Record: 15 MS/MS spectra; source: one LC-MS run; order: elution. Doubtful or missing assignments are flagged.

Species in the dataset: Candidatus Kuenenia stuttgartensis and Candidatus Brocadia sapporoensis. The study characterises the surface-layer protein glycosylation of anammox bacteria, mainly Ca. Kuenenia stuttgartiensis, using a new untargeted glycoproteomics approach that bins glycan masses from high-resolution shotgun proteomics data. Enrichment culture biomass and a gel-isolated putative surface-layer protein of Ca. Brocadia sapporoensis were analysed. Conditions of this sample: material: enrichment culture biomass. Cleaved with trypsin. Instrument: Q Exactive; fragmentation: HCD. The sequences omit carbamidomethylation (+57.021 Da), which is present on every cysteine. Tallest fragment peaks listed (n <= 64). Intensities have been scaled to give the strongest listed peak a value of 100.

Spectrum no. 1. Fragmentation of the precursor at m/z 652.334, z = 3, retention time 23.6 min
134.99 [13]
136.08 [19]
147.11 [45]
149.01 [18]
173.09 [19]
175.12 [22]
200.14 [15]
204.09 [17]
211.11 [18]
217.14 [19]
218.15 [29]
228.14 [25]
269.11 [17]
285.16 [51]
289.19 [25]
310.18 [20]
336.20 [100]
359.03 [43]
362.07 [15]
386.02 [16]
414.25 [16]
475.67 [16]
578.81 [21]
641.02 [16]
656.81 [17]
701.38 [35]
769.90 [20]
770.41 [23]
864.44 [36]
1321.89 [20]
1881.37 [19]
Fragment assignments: 147.11 = y1; 200.14 = a2; 211.11 = b2-NH3; 218.15 = y2; 228.14 = b2; 285.16 = b3; 289.19 = y3; 701.38 = y13++; 769.90 = y14++; 770.41 = y14++ 13C
Assignment: VQGMHGTSRPDKEIEAAK as its M+1 isotope
ID confidence: fairly high
Mods: none
Protein match: Similar to Tpr region of human peroxisomal targeting signal-1 receptor Pex5 (KsCSTR_11710, Q1PYD6)
Position in protein: 47-64

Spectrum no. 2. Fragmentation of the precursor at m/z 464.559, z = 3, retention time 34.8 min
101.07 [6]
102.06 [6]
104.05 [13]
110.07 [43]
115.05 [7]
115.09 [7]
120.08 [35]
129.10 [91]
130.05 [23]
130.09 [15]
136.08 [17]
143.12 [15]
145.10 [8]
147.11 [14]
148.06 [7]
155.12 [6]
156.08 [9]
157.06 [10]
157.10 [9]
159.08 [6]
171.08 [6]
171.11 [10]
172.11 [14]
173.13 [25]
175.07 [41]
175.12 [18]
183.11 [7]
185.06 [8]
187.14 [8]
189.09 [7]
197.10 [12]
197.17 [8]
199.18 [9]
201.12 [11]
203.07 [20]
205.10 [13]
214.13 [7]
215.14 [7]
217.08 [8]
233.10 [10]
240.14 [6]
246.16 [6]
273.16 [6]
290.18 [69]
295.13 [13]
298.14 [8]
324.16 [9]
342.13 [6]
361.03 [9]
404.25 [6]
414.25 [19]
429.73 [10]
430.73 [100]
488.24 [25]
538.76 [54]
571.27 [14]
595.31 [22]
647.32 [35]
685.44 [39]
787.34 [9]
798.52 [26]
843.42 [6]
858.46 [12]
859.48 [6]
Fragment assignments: 102.06 = imm(E); 104.05 = imm(M); 172.11 = y1-NH3; 175.07 = a2; 185.06 = b2-H2O; 203.07 = b2; 273.16 = y2-NH3; 290.18 = y2; 298.14 = b3-H2O; 324.16 = y5++; 430.73 = y7++; 488.24 = y8++; 538.76 = y9++; 595.31 = y10++; 647.32 = y5; 843.42 = y7-NH3
Assignment: DSLTDGRPMETR[+14.0157]
ID confidence: medium
Other candidates: DSLTDGRPME[+14.0157]TR - very low
Too few site-determining ions to place the modification firmly.

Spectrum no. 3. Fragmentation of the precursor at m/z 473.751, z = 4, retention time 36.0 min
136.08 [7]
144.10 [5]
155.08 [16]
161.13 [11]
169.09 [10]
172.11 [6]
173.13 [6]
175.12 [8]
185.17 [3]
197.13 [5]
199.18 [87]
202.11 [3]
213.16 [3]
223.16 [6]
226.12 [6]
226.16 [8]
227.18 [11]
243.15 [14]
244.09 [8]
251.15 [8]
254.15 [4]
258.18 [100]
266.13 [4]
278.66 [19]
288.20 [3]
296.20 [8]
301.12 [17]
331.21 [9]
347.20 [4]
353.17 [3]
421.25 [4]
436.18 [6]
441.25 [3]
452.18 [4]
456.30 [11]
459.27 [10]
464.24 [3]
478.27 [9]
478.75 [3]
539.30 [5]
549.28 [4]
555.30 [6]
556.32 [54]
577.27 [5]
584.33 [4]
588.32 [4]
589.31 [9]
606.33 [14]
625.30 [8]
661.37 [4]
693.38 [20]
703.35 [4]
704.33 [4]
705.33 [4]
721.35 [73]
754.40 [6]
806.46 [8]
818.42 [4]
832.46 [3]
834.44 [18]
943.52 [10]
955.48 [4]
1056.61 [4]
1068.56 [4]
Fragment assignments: 172.11 = y1-NH3; 243.15 = y2-NH3; 254.15 = internal PGV; 278.66 = y5++; 331.21 = y3; 347.20 = y6++; 441.25 = y11+++; 459.27 = y4; 539.30 = y5-NH3; 555.30 = y15+++; 556.32 = y5; 661.37 = y11++; 693.38 = y6; 754.40 = y13++; 806.46 = y7; 943.52 = y8; 1056.61 = y9
Assignment: MPGVGEHQIHIHPQAAR[+14.0157]
ID confidence: medium

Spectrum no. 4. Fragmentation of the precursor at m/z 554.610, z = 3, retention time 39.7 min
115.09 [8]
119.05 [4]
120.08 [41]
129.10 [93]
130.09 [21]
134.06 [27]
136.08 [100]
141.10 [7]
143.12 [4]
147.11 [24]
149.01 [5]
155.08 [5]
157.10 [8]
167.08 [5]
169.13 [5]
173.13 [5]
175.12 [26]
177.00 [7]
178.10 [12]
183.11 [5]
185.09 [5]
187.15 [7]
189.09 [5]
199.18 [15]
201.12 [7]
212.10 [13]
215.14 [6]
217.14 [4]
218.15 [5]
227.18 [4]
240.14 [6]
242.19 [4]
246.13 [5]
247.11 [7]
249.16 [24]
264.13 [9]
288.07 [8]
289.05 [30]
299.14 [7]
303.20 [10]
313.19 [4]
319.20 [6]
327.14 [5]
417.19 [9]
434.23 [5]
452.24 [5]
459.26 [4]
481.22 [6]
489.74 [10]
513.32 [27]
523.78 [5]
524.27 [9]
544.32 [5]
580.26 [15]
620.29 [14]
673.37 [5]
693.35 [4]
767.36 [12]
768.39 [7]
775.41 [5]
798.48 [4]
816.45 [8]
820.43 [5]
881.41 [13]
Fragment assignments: 120.08 = imm(F); 129.10 = y1-H2O; 130.09 = y1-NH3; 136.08 = imm(Y); 147.11 = y1; 249.16 = a2; 303.20 = y3; 489.74 = y9-NH3++; 620.29 = y11-H2O++; 693.35 = y12++
Assignment: YLKFDN[+0.9840]DGNYKGVK
ID confidence: very low
Other candidates: YLKFDNDGN[+0.9840]YKGVK - very low
Too few site-determining ions to place the modification firmly.

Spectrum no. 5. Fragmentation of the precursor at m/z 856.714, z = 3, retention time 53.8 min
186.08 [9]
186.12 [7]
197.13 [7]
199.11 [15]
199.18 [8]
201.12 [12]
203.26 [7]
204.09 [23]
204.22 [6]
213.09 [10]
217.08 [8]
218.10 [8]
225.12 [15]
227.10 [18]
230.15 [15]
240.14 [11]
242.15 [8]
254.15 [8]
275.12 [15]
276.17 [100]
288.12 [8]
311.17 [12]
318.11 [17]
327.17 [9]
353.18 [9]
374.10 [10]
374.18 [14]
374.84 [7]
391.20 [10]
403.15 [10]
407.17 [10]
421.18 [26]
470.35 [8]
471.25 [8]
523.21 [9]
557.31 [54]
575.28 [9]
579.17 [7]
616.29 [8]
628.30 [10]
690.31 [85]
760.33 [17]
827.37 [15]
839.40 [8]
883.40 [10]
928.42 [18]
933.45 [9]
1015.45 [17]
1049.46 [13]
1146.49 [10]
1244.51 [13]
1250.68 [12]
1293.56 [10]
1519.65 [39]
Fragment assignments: 197.13 = internal VP; 199.11 = internal PE-CO; 201.12 = internal TV; 217.08 = internal DT; 227.10 = internal PE; 230.15 = internal TK; 276.17 = y2; 288.12 = internal ADT; 318.11 = b3; 391.20 = y3; 403.15 = internal N[+0.9840]GET; 690.31 = y6; 760.33 = y13++; 827.37 = y7; 928.42 = y8; 1015.45 = y9; 1146.49 = y10; 1293.56 = y11; 1519.65 = y13
Assignment: MADTKN[+0.9840]GETVPEFMSTHPSDDTR as its M+1 isotope
ID confidence: medium
Other candidates: MADTKNGETVPEFMSTHPSDDTR as its M+2 isotope - very low
Either deamidation, or the instrument picked a heavier isotope.

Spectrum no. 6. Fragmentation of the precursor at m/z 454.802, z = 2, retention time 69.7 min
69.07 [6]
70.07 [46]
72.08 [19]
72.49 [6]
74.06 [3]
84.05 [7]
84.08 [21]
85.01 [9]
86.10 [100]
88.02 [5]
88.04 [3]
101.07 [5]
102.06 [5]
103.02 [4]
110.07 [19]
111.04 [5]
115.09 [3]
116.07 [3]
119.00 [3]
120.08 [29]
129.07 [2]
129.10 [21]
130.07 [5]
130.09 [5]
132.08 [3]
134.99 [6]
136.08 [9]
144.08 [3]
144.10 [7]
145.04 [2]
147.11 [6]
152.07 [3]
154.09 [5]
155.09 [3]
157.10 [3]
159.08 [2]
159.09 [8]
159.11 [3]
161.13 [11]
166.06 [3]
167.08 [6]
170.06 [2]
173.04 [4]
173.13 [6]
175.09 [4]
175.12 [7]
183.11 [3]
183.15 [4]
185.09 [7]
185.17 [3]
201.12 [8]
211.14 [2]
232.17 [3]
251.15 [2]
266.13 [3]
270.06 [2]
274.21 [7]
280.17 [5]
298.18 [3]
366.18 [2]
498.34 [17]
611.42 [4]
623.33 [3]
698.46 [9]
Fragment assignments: none made
Assignment: no reliable match

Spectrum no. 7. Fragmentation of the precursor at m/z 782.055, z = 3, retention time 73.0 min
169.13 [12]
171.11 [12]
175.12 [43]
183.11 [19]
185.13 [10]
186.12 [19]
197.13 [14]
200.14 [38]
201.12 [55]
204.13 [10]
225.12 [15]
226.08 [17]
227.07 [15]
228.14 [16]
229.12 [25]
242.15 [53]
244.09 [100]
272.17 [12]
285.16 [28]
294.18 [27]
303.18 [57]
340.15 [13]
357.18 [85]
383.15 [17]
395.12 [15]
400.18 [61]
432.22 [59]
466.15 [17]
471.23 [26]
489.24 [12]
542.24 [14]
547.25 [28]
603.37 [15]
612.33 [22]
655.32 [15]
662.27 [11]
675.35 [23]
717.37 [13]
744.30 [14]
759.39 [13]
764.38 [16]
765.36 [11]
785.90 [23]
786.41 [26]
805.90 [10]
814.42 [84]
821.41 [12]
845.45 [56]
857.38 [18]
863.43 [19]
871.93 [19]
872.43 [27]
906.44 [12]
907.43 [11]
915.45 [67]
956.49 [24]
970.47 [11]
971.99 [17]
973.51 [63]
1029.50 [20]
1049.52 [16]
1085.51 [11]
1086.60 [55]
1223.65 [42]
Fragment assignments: 175.12 = y1; 200.14 = a2; 228.14 = b2; 432.22 = y7++; 863.43 = y7; 956.49 = b8; 1049.52 = y8
Assignment: NLIENKM[+15.9949]PEAHWVTEVMER as its M+2 isotope
ID confidence: low

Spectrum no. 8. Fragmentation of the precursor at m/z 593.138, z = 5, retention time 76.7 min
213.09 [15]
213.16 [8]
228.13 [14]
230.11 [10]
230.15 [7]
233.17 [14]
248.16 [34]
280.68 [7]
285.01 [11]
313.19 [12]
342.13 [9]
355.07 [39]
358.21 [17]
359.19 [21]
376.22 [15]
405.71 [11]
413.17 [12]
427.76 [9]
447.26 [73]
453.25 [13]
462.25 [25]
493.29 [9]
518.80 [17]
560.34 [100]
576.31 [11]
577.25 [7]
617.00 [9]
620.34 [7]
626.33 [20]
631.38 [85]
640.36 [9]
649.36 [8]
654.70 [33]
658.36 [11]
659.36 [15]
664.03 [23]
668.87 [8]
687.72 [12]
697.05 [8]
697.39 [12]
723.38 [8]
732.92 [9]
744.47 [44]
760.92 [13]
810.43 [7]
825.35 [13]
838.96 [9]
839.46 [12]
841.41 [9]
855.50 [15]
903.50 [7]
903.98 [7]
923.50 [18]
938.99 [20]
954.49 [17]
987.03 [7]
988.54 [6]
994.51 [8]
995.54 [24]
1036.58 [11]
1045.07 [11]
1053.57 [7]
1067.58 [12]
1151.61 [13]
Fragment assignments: 213.09 = internal PD; 213.16 = internal LV; 228.13 = internal LN; 230.11 = internal QT; 230.15 = y2-H2O; 248.16 = y2; 280.68 = y5++; 313.19 = internal QLA; 342.13 = internal PDE; 358.21 = y3-H2O; 359.19 = y3-NH3; 376.22 = y3; 405.71 = b7++; 427.76 = y8-H2O++; 447.26 = y4; 453.25 = b8-H2O++; 462.25 = b8++; 493.29 = b4; 518.80 = b9++; 560.34 = y5; 576.31 = b10++; 626.33 = b17+++; 631.38 = y6; 640.36 = b11++; 664.03 = b18+++; 668.87 = b12++; 697.05 = b19+++; 697.39 = b19+++ 13C; 723.38 = b6; 732.92 = b13++; 744.47 = y7; 838.96 = b15++; 839.46 = b15++ 13C; 855.50 = y8-NH3; 923.50 = b8; 938.99 = b17++; 987.03 = b18-NH3++; 995.54 = b18++; 1036.58 = b9; 1045.07 = b19++; 1151.61 = b10
Assignment: KLNHTESLLDKGKPDEALVQLALAQTK as its M+1 isotope
ID confidence: high
Mods: none

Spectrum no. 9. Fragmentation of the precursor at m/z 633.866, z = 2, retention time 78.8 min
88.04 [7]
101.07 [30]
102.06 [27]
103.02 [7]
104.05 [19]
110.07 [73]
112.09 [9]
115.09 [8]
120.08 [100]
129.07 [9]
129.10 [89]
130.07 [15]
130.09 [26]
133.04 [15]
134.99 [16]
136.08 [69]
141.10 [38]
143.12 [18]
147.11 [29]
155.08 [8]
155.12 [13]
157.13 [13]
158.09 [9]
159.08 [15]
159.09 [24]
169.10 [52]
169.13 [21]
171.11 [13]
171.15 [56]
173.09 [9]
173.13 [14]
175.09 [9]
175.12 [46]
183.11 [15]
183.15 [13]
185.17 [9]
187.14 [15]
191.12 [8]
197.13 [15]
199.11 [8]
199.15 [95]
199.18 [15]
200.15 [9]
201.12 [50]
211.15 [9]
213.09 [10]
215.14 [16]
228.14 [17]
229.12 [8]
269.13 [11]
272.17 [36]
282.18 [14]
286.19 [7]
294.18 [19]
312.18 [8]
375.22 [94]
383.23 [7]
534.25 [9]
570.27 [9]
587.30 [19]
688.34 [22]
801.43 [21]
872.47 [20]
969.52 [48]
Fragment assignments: 112.09 = imm(R-NH3); 158.09 = y1-NH3; 159.09 = imm(W); 171.15 = a2; 175.12 = y1; 199.15 = b2; 200.15 = b2 13C; 282.18 = internal PAI; 383.23 = internal PAIT; 570.27 = y4-NH3; 587.30 = y4; 688.34 = y5; 801.43 = y6; 872.47 = y7; 969.52 = y8
Assignment: VVVPAITPD[+14.0157]WR
ID confidence: very low
Other candidates: VVVPAITPDWR[+14.0157] - very low
Too few site-determining ions to place the modification firmly.

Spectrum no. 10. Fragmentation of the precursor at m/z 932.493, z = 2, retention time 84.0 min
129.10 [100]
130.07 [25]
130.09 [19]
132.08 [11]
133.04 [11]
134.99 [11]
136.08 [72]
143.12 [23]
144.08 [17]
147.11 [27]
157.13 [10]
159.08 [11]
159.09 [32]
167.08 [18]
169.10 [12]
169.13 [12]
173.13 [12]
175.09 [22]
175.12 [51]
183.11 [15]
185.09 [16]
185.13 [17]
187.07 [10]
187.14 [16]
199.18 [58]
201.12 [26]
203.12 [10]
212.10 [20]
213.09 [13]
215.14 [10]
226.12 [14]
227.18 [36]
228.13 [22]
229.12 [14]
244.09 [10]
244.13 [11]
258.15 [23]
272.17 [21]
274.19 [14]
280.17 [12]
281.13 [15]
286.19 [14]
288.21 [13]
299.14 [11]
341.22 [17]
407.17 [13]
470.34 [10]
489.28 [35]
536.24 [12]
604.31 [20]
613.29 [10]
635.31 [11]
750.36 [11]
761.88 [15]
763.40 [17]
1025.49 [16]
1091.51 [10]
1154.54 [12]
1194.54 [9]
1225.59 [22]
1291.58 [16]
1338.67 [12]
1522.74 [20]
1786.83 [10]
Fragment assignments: 129.10 = y1-H2O; 130.09 = y1-NH3; 147.11 = y1; 199.18 = a2; 227.18 = b2; 258.15 = y2-H2O; 341.22 = b3; 536.24 = y4; 613.29 = y10++; 635.31 = y5; 761.88 = y13++; 763.40 = y6; 1025.49 = y8; 1154.54 = y9; 1338.67 = y11; 1522.74 = y13
Assignment: IINPSLAEFDKVMEEK as its M+1 isotope
ID confidence: high
Mods: none
Protein match: Threonine synthase (thrC, Q1PUL7)
Position in protein: 402-417

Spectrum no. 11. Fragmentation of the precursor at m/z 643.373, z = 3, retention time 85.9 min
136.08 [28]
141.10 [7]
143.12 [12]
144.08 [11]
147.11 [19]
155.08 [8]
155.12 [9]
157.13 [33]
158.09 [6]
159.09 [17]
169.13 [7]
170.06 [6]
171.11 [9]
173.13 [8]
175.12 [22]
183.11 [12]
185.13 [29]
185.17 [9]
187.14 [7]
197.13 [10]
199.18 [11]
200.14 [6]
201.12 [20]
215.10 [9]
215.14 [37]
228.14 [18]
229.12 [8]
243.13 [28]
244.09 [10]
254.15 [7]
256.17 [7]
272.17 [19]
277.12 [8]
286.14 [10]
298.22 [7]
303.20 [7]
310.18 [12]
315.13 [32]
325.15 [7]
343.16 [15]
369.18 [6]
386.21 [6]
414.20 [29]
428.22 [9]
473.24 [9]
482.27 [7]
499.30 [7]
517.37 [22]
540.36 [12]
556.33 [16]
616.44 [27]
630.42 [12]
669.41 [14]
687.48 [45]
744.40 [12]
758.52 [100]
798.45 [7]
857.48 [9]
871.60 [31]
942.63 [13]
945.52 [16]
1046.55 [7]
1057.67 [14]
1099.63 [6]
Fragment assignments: none made
Assignment: unassigned

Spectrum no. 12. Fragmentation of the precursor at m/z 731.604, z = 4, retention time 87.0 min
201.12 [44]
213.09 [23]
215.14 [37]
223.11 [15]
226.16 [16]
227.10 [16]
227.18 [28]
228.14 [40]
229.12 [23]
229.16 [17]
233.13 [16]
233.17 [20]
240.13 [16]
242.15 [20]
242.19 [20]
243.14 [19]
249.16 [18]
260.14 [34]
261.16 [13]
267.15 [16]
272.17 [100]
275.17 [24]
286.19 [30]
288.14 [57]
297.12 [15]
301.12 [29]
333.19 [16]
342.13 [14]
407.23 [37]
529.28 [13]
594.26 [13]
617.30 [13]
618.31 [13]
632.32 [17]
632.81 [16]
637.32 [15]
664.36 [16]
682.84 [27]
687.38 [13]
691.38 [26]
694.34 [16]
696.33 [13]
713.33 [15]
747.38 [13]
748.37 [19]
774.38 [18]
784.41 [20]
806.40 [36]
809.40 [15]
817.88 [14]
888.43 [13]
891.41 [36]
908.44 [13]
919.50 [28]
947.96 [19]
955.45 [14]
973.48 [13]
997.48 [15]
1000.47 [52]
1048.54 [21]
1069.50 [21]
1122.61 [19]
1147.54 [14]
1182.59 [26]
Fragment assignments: 242.19 = b2; 407.23 = y3; 637.32 = y5; 713.33 = b12-NH3++; 774.38 = y6; 888.43 = b14++; 891.41 = y14++; 955.45 = y15++; 1000.47 = y8; 1147.54 = y9
Assignment: LKFFQEYGKGDEWFFPEHTEPYK as its M+1 isotope
ID confidence: fairly high
Mods: none
Protein match: Cytochrome c family protein (KsCSTR_29640, Q1Q5N8)
Position in protein: 323-345

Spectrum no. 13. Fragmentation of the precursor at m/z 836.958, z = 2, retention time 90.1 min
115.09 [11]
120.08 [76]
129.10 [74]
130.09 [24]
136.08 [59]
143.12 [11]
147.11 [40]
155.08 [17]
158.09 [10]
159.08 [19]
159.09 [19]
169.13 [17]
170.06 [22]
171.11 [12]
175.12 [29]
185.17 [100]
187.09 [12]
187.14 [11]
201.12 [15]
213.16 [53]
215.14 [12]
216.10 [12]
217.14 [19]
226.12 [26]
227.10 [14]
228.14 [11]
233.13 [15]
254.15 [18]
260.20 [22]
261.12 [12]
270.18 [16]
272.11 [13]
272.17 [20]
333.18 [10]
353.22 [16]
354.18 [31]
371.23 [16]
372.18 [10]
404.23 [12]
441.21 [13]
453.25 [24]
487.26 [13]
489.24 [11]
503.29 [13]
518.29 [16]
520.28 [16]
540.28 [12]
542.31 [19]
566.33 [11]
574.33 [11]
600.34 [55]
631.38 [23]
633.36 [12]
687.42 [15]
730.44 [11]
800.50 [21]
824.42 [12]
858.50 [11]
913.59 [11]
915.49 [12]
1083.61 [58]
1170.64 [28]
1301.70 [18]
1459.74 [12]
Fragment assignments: 129.10 = y1-H2O; 130.09 = y1-NH3; 147.11 = y1; 185.17 = a2; 213.16 = b2; 260.20 = y2; 270.18 = b3; 353.22 = b4-H2O; 354.18 = internal PQQ; 371.23 = b4; 372.18 = internal IEE; 441.21 = internal SPQQ; 453.25 = internal PQQV; 518.29 = y4; 542.31 = y9++; 566.33 = internal PQQVI; 631.38 = y5; 730.44 = y6; 858.50 = y7; 1083.61 = y9; 1170.64 = y10; 1301.70 = y11; 1459.74 = y13
Assignment: VLGTMSPQQVIEEIK as its M+1 isotope
ID confidence: high
Mods: none
Protein match: NADP-reducing hydrogenase subunit HndC (nuoF, Q1PW49)
Position in protein: 143-157

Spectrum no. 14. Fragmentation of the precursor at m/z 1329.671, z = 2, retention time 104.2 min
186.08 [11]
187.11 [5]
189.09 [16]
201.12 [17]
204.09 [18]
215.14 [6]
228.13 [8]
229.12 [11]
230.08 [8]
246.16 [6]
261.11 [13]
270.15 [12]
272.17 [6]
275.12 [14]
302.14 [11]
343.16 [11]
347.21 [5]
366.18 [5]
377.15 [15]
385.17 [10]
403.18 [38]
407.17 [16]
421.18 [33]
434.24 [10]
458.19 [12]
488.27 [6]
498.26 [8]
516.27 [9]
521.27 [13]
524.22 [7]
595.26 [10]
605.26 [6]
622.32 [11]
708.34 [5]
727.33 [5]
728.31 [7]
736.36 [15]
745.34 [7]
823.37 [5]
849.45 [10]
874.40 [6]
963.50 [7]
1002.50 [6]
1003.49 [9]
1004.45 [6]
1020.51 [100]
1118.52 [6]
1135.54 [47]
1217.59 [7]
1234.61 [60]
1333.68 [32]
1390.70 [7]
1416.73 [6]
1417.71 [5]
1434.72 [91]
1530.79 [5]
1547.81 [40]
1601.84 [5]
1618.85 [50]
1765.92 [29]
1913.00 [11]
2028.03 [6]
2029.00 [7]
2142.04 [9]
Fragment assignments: 187.11 = internal SV; 189.09 = b2; 201.12 = internal TV; 215.14 = internal IT; 228.13 = internal IN; 229.12 = internal DI; 230.08 = internal ND; 246.16 = y2; 270.15 = b3-H2O; 302.14 = internal SVD; 343.16 = internal DIN; 347.21 = y3; 366.18 = internal FFA; 377.15 = internal NDF; 385.17 = b4-H2O; 403.18 = b4; 434.24 = y4; 458.19 = internal DIND; 488.27 = a5; 498.26 = b5-H2O; 516.27 = b5; 521.27 = y5; 524.22 = internal NDFF; 622.32 = y6; 727.33 = b7-H2O; 728.31 = b7-NH3; 736.36 = y7; 745.34 = b7; 849.45 = y8; 874.40 = b8-H2O; 963.50 = y9; 1002.50 = y10-H2O; 1003.49 = y10-NH3; 1020.51 = y10; 1118.52 = y11-NH3; 1135.54 = y11; 1217.59 = y12-NH3; 1234.61 = y12; 1333.68 = y13; 1434.72 = y14; 1530.79 = y15-NH3; 1547.81 = y15; 1618.85 = y16; 1765.92 = y17; 1913.00 = y18; 2142.04 = y20
Assignment: TSVDINDFFAITVVDGNLNTSSTAR as its M+1 isotope
ID confidence: high
Mods: none
Protein match: S-layer protein (KsCSTR_09970, A0A6G7GLF5)
Position in protein: 517-541

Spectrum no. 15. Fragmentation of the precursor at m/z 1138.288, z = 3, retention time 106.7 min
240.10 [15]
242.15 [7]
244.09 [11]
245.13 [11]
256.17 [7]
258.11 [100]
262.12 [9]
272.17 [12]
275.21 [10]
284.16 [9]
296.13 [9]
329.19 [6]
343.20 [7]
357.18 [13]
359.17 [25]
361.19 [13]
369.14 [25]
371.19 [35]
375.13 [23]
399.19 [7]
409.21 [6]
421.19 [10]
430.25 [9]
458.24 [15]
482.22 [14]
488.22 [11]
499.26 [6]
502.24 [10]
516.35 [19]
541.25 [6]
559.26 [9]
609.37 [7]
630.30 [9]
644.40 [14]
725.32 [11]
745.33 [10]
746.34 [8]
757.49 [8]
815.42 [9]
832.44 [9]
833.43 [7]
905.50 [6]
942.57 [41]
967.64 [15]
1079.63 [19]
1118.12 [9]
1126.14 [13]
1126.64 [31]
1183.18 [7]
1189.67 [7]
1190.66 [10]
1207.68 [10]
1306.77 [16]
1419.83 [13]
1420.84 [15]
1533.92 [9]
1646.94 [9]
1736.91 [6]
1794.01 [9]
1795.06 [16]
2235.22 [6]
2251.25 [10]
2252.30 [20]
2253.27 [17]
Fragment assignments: 240.10 = b3-H2O; 242.15 = internal AGI; 244.09 = internal GAD; 245.13 = internal LM; 256.17 = internal AAL; 258.11 = b3; 262.12 = internal FN; 275.21 = y2; 343.20 = a4; 357.18 = internal GADI; 359.17 = internal PFN; 361.19 = internal FNV; 371.19 = b4; 375.13 = internal MGAD; 458.24 = internal PFNV; 502.24 = b5; 516.35 = y5; 541.25 = b6-H2O; 559.26 = b6; 630.30 = b7; 745.33 = b8; 942.57 = y9; 1079.63 = y10; 1126.14 = y20++; 1126.64 = y20++ 13C; 1189.67 = y11-H2O; 1190.66 = y11-NH3; 1207.68 = y11; 1306.77 = y12; 1419.83 = y13; 1420.84 = y13 13C; 1794.01 = y16; 2251.25 = y20
Assignment: DAALMGADISTIPFNVFNLLVQHPLTDAGIKK as its M+3 isotope
ID confidence: fairly high
Mods: none
Protein match: Probable transaldolase (fsaA, Q1Q794)
Position in protein: 173-204